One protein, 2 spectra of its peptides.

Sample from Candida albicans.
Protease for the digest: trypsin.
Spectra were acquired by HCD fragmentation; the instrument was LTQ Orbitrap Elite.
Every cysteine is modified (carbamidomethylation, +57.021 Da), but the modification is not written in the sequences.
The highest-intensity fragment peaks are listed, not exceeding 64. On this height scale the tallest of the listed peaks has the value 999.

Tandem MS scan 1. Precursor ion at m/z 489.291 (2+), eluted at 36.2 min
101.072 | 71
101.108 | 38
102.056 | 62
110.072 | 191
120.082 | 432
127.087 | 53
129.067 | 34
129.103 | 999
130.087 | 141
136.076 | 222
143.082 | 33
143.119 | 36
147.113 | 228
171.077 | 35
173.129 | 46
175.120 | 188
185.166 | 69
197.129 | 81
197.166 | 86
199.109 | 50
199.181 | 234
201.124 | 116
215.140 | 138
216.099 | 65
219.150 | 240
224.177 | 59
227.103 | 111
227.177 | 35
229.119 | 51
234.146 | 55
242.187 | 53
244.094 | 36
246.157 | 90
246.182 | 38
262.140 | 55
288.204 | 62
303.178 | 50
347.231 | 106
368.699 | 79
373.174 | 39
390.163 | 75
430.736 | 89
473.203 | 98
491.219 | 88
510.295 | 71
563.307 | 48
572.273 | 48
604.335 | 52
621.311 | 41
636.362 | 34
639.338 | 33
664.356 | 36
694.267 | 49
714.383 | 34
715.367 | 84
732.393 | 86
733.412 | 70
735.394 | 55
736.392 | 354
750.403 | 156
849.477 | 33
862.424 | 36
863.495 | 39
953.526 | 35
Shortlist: {"KLPEYTVK": 0.99}
Assigned peaks:
101.072 | 71 ?
101.108 | 38 a1
102.056 | 62 imm E
110.072 | 191 ?
120.082 | 432 ?
127.087 | 53 ?
129.067 | 34 ?
129.103 | 999 y1-H2O
130.087 | 141 y1-NH3
136.076 | 222 imm Y
143.082 | 33 ?
143.119 | 36 ?
147.113 | 228 y1
171.077 | 35 ?
173.129 | 46 ?
175.120 | 188 ?
185.166 | 69 ?
197.129 | 81 ?
197.166 | 86 ?
199.109 | 50 ?
199.181 | 234 ?
201.124 | 116 ?
215.140 | 138 ?
216.099 | 65 ?
219.150 | 240 ?
224.177 | 59 b2-H2O
227.103 | 111 ?
227.177 | 35 ?
229.119 | 51 ?
234.146 | 55 ?
242.187 | 53 b2
244.094 | 36 ?
246.157 | 90 ?
246.182 | 38 y2
262.140 | 55 ?
288.204 | 62 ?
303.178 | 50 ?
347.231 | 106 y3
368.699 | 79 y6^2+
373.174 | 39 ?
390.163 | 75 ?
430.736 | 89 ?
473.203 | 98 ?
491.219 | 88 internal PEYT
510.295 | 71 y4
563.307 | 48 ?
572.273 | 48 ?
604.335 | 52 ?
621.311 | 41 ?
636.362 | 34 ?
639.338 | 33 y5
664.356 | 36 ?
694.267 | 49 ?
714.383 | 34 b6-H2O
715.367 | 84 b6-NH3
732.393 | 86 b6
733.412 | 70 ?
735.394 | 55 ?
736.392 | 354 y6
750.403 | 156 ?
849.477 | 33 y7
862.424 | 36 ?
863.495 | 39 ?
953.526 | 35 ?

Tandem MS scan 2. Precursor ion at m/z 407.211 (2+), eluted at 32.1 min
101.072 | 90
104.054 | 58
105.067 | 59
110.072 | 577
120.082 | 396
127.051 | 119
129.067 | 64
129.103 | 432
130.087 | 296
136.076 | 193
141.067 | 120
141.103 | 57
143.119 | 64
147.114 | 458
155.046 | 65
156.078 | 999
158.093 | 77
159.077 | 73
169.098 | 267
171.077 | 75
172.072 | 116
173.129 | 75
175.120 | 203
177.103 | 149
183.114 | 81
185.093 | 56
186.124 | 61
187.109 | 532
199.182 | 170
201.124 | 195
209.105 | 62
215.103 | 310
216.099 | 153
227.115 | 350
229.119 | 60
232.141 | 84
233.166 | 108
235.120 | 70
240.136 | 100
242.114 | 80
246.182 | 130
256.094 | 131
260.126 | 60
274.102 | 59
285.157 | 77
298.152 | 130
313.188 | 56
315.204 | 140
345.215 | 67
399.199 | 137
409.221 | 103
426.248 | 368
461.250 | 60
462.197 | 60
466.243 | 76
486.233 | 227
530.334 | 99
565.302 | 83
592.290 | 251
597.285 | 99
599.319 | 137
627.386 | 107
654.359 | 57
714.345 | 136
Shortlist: {"VDLSTAAH": 0.99}
Assigned peaks:
101.072 | 90 ?
104.054 | 58 ?
105.067 | 59 ?
110.072 | 577 imm H
120.082 | 396 ?
127.051 | 119 ?
129.067 | 64 ?
129.103 | 432 ?
130.087 | 296 ?
136.076 | 193 ?
141.067 | 120 ?
141.103 | 57 ?
143.119 | 64 ?
147.114 | 458 ?
155.046 | 65 ?
156.078 | 999 y1
158.093 | 77 ?
159.077 | 73 ?
169.098 | 267 ?
171.077 | 75 ?
172.072 | 116 ?
173.129 | 75 ?
175.120 | 203 ?
177.103 | 149 ?
183.114 | 81 ?
185.093 | 56 ?
186.124 | 61 ?
187.109 | 532 a2
199.182 | 170 ?
201.124 | 195 ?
209.105 | 62 y2-H2O
215.103 | 310 b2
216.099 | 153 ?
227.115 | 350 y2
229.119 | 60 ?
232.141 | 84 ?
233.166 | 108 ?
235.120 | 70 ?
240.136 | 100 ?
242.114 | 80 internal STA-H2O
246.182 | 130 ?
256.094 | 131 ?
260.126 | 60 internal STA
274.102 | 59 ?
285.157 | 77 ?
298.152 | 130 y3
313.188 | 56 ?
315.204 | 140 ?
345.215 | 67 ?
399.199 | 137 y4
409.221 | 103 ?
426.248 | 368 ?
461.250 | 60 ?
462.197 | 60 ?
466.243 | 76 ?
486.233 | 227 y5
530.334 | 99 ?
565.302 | 83 ?
592.290 | 251 ?
597.285 | 99 ?
599.319 | 137 y6
627.386 | 107 ?
654.359 | 57 ?
714.345 | 136 y7

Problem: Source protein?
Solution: Mitochondrial thiamine pyrophosphate carrier 1 (MIR1, Q5AP79).

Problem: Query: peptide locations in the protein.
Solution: KLPEYTVK (8-15), VDLSTAAH (207-214).

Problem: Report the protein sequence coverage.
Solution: covered=16; length=307 residues; coverage=5%